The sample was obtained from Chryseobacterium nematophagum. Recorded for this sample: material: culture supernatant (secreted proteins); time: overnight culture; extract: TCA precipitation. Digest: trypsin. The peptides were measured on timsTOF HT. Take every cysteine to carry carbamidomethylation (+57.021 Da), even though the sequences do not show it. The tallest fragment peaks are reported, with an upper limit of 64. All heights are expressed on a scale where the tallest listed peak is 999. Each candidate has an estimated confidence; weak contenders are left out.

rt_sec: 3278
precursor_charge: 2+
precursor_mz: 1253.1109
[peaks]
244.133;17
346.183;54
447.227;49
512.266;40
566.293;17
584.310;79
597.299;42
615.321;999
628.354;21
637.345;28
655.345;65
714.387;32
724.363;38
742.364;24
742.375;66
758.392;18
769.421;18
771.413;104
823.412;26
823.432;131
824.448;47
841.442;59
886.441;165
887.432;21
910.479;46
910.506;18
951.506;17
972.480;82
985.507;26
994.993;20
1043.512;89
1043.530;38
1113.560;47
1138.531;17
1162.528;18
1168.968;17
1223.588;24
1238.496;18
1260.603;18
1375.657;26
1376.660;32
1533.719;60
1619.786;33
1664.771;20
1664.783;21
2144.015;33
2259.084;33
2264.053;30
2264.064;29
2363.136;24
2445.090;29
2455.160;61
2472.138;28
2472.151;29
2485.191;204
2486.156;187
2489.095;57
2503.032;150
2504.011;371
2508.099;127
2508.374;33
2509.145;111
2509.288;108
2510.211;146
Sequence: AAVDAGVASVMASFNEVDGVPATGNR 0.99
Modifications: none; Precursor error: +4.3 ppm; Explained intensity: 49%; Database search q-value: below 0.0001; Species: Chryseobacterium nematophagum; Precursor neutral mass: 2504.207 Da; Residues the ladder does not order: D4-V7, F14-E16, P21-A22, G24-R26
Labelled peaks: y3 at 346.18; y4 at 447.23; b7-H2O at 566.29; b7 at 584.31; y6 at 615.32; b8 at 655.35; y7 at 714.39; b9-H2O at 724.36; b9 at 742.38; y8 at 771.41; b10-H2O at 823.43; b10 at 841.44; y9 at 886.44; b11 at 972.48; y10 at 985.51; b12 at 1043.51; y13 at 1375.66; y13 13C at 1376.66; y15 at 1533.72; b17 at 1619.79; y16 at 1664.77; y23 at 2264.06; y24 at 2363.14